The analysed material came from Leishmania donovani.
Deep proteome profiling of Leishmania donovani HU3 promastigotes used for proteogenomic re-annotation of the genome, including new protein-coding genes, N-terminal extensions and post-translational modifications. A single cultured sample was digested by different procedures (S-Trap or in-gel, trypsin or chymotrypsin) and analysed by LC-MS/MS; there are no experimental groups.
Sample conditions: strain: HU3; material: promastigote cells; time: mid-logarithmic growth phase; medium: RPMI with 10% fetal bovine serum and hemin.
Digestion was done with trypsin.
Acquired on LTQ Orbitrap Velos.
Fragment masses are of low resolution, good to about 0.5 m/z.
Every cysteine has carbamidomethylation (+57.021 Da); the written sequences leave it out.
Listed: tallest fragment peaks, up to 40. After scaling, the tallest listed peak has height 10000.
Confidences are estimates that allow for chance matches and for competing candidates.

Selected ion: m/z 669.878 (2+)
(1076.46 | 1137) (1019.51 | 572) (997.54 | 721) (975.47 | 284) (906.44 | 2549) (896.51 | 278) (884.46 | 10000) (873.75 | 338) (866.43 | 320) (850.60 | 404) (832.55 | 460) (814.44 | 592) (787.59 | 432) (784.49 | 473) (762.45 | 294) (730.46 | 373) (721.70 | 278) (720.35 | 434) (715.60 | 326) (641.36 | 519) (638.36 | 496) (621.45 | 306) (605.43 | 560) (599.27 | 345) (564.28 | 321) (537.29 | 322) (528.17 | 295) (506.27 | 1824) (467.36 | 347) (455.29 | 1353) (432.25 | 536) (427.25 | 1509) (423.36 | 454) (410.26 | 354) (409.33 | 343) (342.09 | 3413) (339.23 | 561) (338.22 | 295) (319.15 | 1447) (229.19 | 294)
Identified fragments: 730.46 (y(7)); 787.59 (y(8) +G); 884.46 (y(9) +P); 997.54 (y(10) +L); 229.19 (b(2) +LD); 342.09 (b(3) +I); 455.29 (b(4) +L); 850.60 (b(9)); 866.43 (y(9)-H2O); 832.55 (b(9)-H2O); 427.25 (a(4)); 638.36 (a(7))
Best hit: LDILPGGSPNSLR 99%
Modified residues: none | Chemical formula: C58H99N17O19 | Calculated monoisotopic mass: 1337.7303 Da | Share of listed intensity explained: 55% | Bond coverage: 6 of 12 | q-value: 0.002 | Observed mass: 1337.741 Da